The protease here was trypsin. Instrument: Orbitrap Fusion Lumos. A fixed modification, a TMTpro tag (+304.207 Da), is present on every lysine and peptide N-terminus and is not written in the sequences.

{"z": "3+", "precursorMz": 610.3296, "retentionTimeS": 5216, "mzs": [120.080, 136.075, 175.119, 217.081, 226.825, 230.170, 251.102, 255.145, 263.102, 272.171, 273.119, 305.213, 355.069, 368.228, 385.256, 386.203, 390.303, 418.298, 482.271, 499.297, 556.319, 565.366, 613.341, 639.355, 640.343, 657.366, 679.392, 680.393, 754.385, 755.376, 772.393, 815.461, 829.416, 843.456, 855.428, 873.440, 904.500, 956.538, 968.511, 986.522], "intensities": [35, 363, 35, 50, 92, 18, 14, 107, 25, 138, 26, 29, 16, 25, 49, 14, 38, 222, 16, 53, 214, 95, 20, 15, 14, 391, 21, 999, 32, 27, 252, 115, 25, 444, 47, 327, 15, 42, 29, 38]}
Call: LFDYLTDTGNLPR
Confidence: high, 99%
Modified residues: only the fixed ones; Formula: C77[13C]7H130N18[15N]2O25; Calculated mass: 1827.9692 Da; Precursor error: -1.2 ppm; Matched intensity: 95%; Backbone bonds with an ion: 12 of 12; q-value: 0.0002; Measured neutral mass: 1827.967 Da; Residues the ladder does not order: none
Fragment matches: [(120.080, "Imm-F"), (136.075, "Imm-Y"), (175.119, "y(1)"), (217.081, "int TD"), (255.145, "y(2)-NH3"), (263.102, "int FD"), (272.171, "y(2)"), (273.119, "int TGN"), (305.213, "whole tag"), (368.228, "y(3)-NH3"), (385.256, "y(3)"), (386.203, "int TGNL"), (390.303, "a(1)"), (418.298, "b(1)"), (482.271, "y(4)-NH3"), (499.297, "y(4)"), (556.319, "y(5)"), (565.366, "b(2)"), (639.355, "y(6)-H2O"), (640.343, "y(6)-NH3"), (657.366, "y(6)"), (680.393, "b(3)"), (754.385, "y(7)-H2O"), (772.393, "y(7)"), (815.461, "a(4)"), (843.456, "b(4)"), (855.428, "y(8)-H2O"), (873.440, "y(8)"), (956.538, "b(5)"), (968.511, "y(9)-H2O"), (986.522, "y(9)")]